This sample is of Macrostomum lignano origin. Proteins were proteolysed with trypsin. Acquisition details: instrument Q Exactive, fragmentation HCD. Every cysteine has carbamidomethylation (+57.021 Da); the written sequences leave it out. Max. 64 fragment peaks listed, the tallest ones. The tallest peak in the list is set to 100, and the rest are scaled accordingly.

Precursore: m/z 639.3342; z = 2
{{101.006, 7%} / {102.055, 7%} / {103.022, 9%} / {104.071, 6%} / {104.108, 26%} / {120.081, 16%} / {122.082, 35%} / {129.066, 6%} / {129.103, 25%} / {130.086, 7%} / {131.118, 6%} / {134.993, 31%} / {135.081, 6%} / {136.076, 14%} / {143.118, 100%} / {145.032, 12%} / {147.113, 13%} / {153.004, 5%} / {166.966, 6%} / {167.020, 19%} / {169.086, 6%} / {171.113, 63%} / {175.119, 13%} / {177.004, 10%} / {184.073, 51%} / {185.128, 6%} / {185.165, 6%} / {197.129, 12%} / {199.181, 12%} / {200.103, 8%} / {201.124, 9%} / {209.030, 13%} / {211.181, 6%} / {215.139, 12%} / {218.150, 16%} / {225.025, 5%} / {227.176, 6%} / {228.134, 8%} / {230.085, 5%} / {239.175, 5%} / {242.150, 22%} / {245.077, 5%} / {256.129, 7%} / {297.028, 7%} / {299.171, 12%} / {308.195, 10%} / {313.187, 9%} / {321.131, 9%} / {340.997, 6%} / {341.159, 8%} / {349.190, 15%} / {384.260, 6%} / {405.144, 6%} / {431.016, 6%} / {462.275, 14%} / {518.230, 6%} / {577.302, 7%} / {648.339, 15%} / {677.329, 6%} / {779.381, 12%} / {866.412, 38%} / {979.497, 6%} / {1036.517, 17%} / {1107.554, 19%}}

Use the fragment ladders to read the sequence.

Converting the precursor at m/z 639.3342 (2+) to neutral mass gives 1276.654 Da.

From a start of water plus a proton (19.018), the y ions read from the C-terminal end:
y1 147.113: +128.095 = K
y2 218.150: +71.037 = A
y3 349.190: +131.040 = M
y4 462.275: +113.085 = L/I
y5 577.302: +115.027 = D
y6 648.339: +71.037 = A
y7 779.381: +131.042 = M
y8 866.412: +87.031 = S
y9 979.497: +113.085 = L/I
y10 1036.517: +57.020 = G
y11 1107.554: +71.037 = A
Spacing between the final y ion and MH+: 170.11 = a gap that fits A + V, or G + L/I (order open)

b fragments, read from the N-terminus, starting with one proton (1.007):
b2 171.113: +170.106 = a gap that fits A + V, or G + L/I (order open)
b3 242.150: +71.037 = A
b4 299.171: +57.021 = G

That gives <170.106>AGLSMADLMAK; these steps do not settle the rest. L = Leu or Ile.

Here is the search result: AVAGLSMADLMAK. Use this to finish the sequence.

- AV: calculated 170.106, observed 170.106
Calculated mass 1276.652 Da; observed 1276.654 Da.

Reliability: 99%
Peak annotations: internal AG (129.066), y1-H2O (129.103), y1-NH3 (130.086), a2 (143.118), y1 (147.113), b2 (171.113), y2-NH3 (201.124), y2 (218.150), internal VAG (228.134), b3 (242.150), b4 (299.171), y3 (349.190), internal SMAD (405.144), y4 (462.275), y5 (577.302), y6 (648.339), y7 (779.381), y8 (866.412), y9 (979.497), y10 (1036.517), y11 (1107.554)